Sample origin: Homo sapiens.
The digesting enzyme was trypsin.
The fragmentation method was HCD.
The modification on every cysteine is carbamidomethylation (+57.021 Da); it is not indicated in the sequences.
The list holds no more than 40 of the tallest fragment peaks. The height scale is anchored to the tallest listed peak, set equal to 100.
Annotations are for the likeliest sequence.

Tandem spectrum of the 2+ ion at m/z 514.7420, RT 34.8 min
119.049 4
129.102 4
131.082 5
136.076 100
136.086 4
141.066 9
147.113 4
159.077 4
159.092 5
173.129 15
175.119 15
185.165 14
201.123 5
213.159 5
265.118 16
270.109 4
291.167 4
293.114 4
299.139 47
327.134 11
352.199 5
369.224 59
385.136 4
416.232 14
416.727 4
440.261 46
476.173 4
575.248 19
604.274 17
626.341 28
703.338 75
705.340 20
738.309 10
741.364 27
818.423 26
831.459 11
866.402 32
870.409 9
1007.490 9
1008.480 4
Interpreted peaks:
a2: 131.08
b2-H2O: 141.07
b2: 159.08
imm(W): 159.09
y1: 175.12
b3-H2O: 270.11
y3-NH3: 352.20
y3: 369.22
b4-H2O: 385.14
y4: 440.26
y5: 626.34
y6: 741.36
y7: 870.41
Interpretation: GTEDWAPPR [almost certain, 99%]
Chemical formula: C45H65N13O15
Calculated monoisotopic mass: 1027.4723 Da
Mass error: -2.8 ppm
Share of listed intensity explained: 31%
Bonds covered: 6 of 8
From protein: Protein associated with UVRAG as autophagy enhancer (RUBCNL, Q9H714)
Location: 402-410
Protein's organism: Homo sapiens